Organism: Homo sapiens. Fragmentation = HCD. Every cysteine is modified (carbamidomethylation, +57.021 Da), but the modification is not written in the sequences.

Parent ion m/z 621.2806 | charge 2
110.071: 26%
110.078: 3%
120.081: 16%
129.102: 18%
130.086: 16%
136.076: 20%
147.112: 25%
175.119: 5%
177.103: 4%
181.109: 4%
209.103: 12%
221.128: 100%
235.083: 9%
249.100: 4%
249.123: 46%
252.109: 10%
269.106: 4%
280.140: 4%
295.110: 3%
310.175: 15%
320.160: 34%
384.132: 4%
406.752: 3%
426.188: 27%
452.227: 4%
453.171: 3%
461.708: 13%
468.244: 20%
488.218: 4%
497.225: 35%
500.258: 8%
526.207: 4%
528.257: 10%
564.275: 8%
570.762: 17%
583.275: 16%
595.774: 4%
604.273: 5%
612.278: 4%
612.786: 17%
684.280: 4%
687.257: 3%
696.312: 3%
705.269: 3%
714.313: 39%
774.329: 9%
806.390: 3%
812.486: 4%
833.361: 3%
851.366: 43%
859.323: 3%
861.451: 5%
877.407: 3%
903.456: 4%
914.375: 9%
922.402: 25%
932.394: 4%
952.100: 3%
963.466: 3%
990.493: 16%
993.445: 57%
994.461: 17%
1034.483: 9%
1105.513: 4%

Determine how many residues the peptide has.
11 residues in total.

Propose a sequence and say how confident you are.
TFAAHMDGTYK (90%)

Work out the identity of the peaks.
147.112 is y1 | 310.175 is y2 | 468.244 is y4 | 583.275 is y5 | 714.313 is y6 | 851.366 is y7 | 426.188 is y7++ | 922.402 is y8 | 461.708 is y8++ | 993.445 is y9 | 497.225 is y9++ | 570.762 is y10++ | 249.123 is b2 | 320.160 is b3 | 528.257 is b5 | 774.329 is b7 | 932.394 is b9 | 129.102 is y1-H2O | 130.086 is y1-NH3 | 696.312 is y6-H2O | 833.361 is y7-H2O | 488.218 is y9-H2O++ | 914.375 is b9-H2O | 221.128 is a2 | 500.258 is a5 | 612.278 is precursor-H2O++ | 181.109 is int. AH-CO | 209.103 is int. AH | 269.106 is int. HM | 280.140 is int. AAH | 384.132 is int. HMD | 110.071 is imm. H | 120.081 is imm. F | 136.076 is imm. Y

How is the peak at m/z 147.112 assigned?
Identity of m/z 147.112: y1 - the last residue (K), charge 1+.

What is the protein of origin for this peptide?
Transmembrane emp24 domain-containing protein 2 (TMED2, Q15363), residues 81 to 91.